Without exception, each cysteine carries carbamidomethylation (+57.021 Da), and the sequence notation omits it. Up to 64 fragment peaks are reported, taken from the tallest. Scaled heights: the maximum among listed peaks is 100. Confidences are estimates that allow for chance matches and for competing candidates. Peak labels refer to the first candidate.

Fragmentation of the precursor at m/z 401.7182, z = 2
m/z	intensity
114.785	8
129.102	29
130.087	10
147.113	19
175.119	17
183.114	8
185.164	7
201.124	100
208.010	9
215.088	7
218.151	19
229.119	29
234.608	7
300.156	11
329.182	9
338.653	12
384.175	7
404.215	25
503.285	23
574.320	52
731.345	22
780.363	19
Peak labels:
m/z 147.11: y1
m/z 218.15: y2
m/z 404.22: y4
m/z 503.29: y5
m/z 574.32: y6
m/z 229.12: b2
m/z 300.16: b3
m/z 129.10: y1-18
m/z 130.09: y1-17
m/z 329.18: y3-18
m/z 201.12: a2
Best hit: DLAVGEAK
Est. probability: 99%
Mods: none; Chemical formula: C34H59N9O13; Theoretical neutral mass: 801.4232 Da; Mass error: -1.7 ppm; Explained intensity: 73%; Bond coverage: 5 of 7; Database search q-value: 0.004; From protein: External NADH-ubiquinone oxidoreductase 1, mitochondrial (NDE1, P40215)

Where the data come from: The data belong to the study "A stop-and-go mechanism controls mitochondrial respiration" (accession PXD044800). The biological material was derived from Saccharomyces cerevisiae. The enzyme used for digestion was trypsin. Spectra were acquired on Orbitrap Exploris 480.